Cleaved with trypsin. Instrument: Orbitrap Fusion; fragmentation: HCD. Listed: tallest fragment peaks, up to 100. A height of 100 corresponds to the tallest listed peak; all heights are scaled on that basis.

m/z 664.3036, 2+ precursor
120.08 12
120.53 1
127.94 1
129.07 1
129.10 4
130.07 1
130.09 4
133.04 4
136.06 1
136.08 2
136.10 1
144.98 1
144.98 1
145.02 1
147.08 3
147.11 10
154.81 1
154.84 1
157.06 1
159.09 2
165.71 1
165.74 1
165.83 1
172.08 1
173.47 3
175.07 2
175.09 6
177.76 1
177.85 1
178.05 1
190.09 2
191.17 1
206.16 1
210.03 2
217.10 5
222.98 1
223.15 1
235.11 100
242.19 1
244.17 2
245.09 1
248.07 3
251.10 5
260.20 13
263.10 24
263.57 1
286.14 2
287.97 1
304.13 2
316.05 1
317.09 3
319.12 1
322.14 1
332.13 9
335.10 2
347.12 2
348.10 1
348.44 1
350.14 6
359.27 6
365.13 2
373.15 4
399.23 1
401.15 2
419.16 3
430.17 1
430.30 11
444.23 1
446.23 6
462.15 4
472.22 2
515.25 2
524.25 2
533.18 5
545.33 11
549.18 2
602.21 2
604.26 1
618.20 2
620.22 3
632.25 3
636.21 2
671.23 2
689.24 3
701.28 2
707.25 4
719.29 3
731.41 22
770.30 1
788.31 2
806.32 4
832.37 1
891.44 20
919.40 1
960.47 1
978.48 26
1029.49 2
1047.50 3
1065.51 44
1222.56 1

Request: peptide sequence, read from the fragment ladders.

The precursor ion (m/z 664.3036, charge 2+) has a neutral mass of 1326.593 Da.

y ladder, read from the C-terminal end, beginning with water plus a proton (19.018):
y1 147.11: +128.09 = K
y2 260.20: +113.09 = L/I
y3 359.27: +99.07 = V
y4 430.30: +71.03 = A
y5 545.33: +115.03 = D
y6 731.41: +186.08 = W
y7 891.44: +160.03 = C(+57.02)
y8 978.48: +87.04 = S
y9 1065.51: +87.03 = S
Whole peptide (MH+) minus the last y ion: 262.09 = maybe D + F, or M + M; order not shown

b ions read from the N-terminal end; the starting point is a proton (1.007):
b2 263.10: +262.09 = maybe D + F, or M + M; order not shown
b3 350.14: +87.04 = S

Together the steps give [262.09]SSC[+57.0215]WDAVLK, with each open stretch written as its mass. I and L are not distinguished.

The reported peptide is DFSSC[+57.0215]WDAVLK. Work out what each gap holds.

262.09 Da is DF, whose residues add up to 262.095.
The whole peptide comes to 1326.591 Da, against 1326.593 measured.

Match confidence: confident, 99%
Annotated peaks: {"235.11": "a2", "1065.51": "y9", "978.48": "y8", "263.10": "b2", "731.41": "y6", "891.44": "y7", "260.20": "y2", "120.08": "imm(F)", "430.30": "y4", "545.33": "y5", "147.11": "y1", "332.13": "b3-H2O", "446.23": "y7^2", "350.14": "b3", "359.27": "y3", "533.18": "int. C[+57.0215]WDA", "462.15": "int. C[+57.0215]WD", "133.04": "imm(C(cam))", "129.10": "y1-H2O", "373.15": "int. WDA", "130.09": "y1-NH3", "317.09": "int. SSC[+57.0215]-H2O", "1047.50": "y9-H2O", "248.07": "int. SC[+57.0215]", "147.08": "int. SS-CO", "419.16": "b4-H2O", "286.14": "int. DAV", "472.22": "int. WDAV", "549.18": "int. SC[+57.0215]WD", "159.09": "imm(W)", "524.25": "y9-H2O^2", "175.07": "int. SS", "335.10": "int. SSC[+57.0215]", "347.12": "int. C[+57.0215]W", "245.09": "b2-H2O", "242.19": "y2-H2O", "319.12": "int. C[+57.0215]W-CO", "960.47": "y8-H2O", "157.06": "int. SS-H2O", "322.14": "a3", "399.23": "int. DAVL"}